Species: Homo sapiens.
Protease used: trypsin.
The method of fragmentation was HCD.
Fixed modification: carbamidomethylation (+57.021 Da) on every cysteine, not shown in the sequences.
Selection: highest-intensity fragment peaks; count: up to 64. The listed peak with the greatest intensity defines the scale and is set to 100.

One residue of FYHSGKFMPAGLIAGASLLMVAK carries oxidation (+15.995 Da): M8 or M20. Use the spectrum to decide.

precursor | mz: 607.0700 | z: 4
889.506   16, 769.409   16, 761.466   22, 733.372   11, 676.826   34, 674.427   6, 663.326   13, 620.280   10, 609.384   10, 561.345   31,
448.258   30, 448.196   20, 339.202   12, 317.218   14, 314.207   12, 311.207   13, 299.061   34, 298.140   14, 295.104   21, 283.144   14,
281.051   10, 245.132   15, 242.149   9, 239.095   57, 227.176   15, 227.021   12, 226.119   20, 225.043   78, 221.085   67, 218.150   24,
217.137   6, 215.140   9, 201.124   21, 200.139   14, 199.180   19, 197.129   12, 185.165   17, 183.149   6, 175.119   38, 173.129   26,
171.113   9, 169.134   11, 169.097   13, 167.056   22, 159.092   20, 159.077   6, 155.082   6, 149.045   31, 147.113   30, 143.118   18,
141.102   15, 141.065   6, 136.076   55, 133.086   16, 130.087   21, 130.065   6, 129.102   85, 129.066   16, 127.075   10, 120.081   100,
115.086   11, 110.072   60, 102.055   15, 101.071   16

Modification at M8 explains y4+ at 448.258, y5+ at 561.345 and b12++ at 676.826; modification at M20 does not. The modification is on M8: FYHSGKFM[+15.9949]PAGLIAGASLLMVAK.

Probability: 90%
Fragment annotation:
110.07,immonium H
120.08,immonium F
129.10,y1-H2O+
130.09,y1-NH3+
136.08,immonium Y
147.11,y1+
200.14,y2-H2O+
201.12,y2-NH3+
218.15,y2+
226.12,internal PAG
242.15,internal AGL
283.14,a2+
314.21,internal SLL
317.22,y3+
339.20,internal PAGL
448.20,b3+
448.26,y4+
561.35,y5+
620.28,b11++
674.43,y6+
676.83,b12++
733.37,b13++
761.47,y7+
889.51,y9+